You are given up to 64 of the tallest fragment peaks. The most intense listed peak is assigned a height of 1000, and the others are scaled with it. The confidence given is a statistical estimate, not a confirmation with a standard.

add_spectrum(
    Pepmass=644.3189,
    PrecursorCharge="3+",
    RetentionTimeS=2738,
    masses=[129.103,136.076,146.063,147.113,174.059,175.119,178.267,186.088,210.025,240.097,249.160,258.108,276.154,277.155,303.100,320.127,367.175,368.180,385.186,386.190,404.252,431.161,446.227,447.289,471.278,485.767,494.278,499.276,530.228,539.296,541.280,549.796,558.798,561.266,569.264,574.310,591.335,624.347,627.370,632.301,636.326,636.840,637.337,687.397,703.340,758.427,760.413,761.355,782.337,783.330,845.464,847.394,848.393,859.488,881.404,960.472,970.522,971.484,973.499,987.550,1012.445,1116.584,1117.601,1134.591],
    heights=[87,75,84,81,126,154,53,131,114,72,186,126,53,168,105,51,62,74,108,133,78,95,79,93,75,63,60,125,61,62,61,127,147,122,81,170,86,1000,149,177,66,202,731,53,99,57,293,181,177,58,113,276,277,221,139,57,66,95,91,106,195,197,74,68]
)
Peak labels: 175.12 (y1), 186.09 (b2), 561.27 (y5), 632.30 (y6), 703.34 (y7), 847.39 (y9), 848.39 (y9 M+1), 960.47 (y10), 971.48 (b9)
Best candidate: ANLEKAQSELSGAADEAAR
Assignment confidence: 90%
Backbone bonds with an ion: 7 of 18
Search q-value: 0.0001
Protein's organism: Mus musculus
Measured neutral mass: 1929.935 Da

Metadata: Organism: Mus musculus. Proteolytic enzyme: trypsin. Mass spectrometer Orbitrap Fusion Lumos, fragmentation HCD.